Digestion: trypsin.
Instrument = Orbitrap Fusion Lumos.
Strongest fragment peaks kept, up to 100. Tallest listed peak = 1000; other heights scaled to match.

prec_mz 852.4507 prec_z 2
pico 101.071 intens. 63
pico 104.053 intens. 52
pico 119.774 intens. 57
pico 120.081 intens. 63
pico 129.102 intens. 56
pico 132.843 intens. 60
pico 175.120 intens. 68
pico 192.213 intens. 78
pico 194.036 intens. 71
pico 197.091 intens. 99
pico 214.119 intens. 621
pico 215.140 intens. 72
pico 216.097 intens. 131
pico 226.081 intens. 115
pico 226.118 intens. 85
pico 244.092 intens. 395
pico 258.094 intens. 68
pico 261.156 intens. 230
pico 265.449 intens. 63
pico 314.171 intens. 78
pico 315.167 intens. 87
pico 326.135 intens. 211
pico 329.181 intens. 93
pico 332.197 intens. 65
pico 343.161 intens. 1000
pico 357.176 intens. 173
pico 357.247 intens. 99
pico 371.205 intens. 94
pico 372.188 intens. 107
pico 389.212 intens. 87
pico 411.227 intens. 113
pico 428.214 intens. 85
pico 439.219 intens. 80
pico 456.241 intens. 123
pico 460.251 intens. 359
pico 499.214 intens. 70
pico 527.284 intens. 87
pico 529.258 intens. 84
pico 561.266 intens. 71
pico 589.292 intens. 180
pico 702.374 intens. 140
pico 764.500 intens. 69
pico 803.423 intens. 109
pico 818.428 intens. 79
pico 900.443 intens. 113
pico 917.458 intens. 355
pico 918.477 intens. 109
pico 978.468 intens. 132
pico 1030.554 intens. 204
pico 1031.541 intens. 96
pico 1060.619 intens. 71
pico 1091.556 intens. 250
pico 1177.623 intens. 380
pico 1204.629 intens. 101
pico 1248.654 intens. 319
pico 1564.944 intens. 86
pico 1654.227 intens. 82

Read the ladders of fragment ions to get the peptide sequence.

The neutral mass is 1702.887 Da for the 2+ precursor at m/z 852.4507.

With water plus a proton (19.018) as the starting point, the y ladder from the C-terminus reads:
y2 261.156: +242.138 = a gap, perhaps E + L/I, or K + N
y3 389.212: +128.056 = Q
y4 460.251: +71.039 = A
y5 589.292: +129.041 = E
y6 702.374: +113.082 = L/I
y7 803.423: +101.049 = T
y8 917.458: +114.035 = N
y9 1030.554: +113.096 = L/I
y10 1177.623: +147.069 = F
y11 1248.654: +71.031 = A
Last y -> MH+ (whole peptide): 455.24 = a gap, left open

Stepping through the b ions from the N-terminus, beginning from a proton (1.007):
b2 214.119: +213.112 = a gap, perhaps G + R, or N + V
b3 343.161: +129.042 = E
b4 456.241: +113.080 = L/I
b5 527.284: +71.043 = A

Combined: <213.112>ELAFLNTLEAQ<242.138>. These steps give only the mass of each gap. L = Leu or Ile.

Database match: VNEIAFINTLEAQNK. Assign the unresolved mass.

213.112 Da is VN, whose residues add up to 213.111.
242.138 Da is NK, whose residues add up to 242.138.
The peptide's calculated mass is 1702.889 Da.

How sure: 0.99
Labelled peaks: Q immonium 101.071 | F immonium 120.081 | y1-H2O 129.102 | b2-NH3 197.091 | b2 214.119 | internal TL 215.140 | internal NT 216.097 | internal NE-H2O 226.081 | internal NE 244.092 | y2 261.156 | internal EIA 314.171 | a3 315.167 | b3-NH3 326.135 | internal INT 329.181 | internal IAF 332.197 | b3 343.161 | internal NEI 357.176 | y3-H2O 371.205 | y3-NH3 372.188 | y3 389.212 | internal NEIA 428.214 | b4-NH3 439.219 | b4 456.241 | y4 460.251 | b5 527.284 | y5 589.292 | y6 702.374 | y7 803.423 | y8-NH3 900.443 | y8 917.458 | y9 1030.554 | y10 1177.623 | y11 1248.654